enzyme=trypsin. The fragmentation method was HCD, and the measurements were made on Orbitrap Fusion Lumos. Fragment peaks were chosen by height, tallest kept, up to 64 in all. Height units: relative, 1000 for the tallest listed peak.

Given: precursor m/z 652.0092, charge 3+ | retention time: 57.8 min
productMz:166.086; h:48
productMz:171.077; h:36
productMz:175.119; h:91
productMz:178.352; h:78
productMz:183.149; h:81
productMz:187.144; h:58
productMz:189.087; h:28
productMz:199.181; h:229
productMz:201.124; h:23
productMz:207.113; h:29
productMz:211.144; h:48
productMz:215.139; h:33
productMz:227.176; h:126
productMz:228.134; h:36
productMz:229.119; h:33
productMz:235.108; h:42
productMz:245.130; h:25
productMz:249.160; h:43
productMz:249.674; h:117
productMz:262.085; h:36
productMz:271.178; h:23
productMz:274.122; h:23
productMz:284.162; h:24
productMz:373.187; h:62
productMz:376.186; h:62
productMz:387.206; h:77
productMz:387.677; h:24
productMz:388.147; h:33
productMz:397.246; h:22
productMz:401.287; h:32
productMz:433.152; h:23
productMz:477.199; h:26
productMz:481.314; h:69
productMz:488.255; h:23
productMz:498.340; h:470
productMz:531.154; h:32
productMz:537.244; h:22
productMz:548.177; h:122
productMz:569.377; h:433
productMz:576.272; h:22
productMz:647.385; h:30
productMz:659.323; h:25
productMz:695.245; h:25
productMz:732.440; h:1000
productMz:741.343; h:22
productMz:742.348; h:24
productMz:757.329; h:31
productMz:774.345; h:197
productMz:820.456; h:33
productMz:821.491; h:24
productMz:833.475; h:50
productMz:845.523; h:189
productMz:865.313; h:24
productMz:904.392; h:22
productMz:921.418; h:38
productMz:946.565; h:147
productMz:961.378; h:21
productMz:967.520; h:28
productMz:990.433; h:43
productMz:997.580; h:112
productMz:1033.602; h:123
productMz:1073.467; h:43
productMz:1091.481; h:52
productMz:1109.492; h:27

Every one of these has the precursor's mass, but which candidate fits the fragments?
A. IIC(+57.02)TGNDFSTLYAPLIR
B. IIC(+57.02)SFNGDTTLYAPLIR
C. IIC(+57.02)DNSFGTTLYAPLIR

Answer: A

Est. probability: 0.99
Peak assignments:
* 732.440 = y6
* 498.340 = y4
* 569.377 = y5
* 199.181 = a2
* 774.345 = b7
* 845.523 = y7
* 946.565 = y8
* 227.176 = b2
* 1033.602 = y9
* 249.674 = y4 2+
* 175.119 = y1
* 183.149 = internal-PL-CO
* 387.206 = b3
* 481.314 = y4-NH3
* 187.144 = internal-TL-CO
* 1091.481 = b10-H2O
* 211.144 = internal-PL
* 990.433 = b9-H2O
* 235.108 = internal-FS
* 921.418 = b8
* 262.085 = internal-C(+57.02)T
* 171.077 = internal-ST-H2O
* 215.139 = internal-TL
* 388.147 = internal-TGND
* 401.287 = y3
* 207.113 = internal-FS-CO
* 189.087 = internal-ST
* 1109.492 = b10
* 659.323 = b6
* 274.122 = internal-IC(+57.02)
* 271.178 = y2-NH3
* 433.152 = internal-C(+57.02)TGN
* 488.255 = b4
* 904.392 = b8-NH3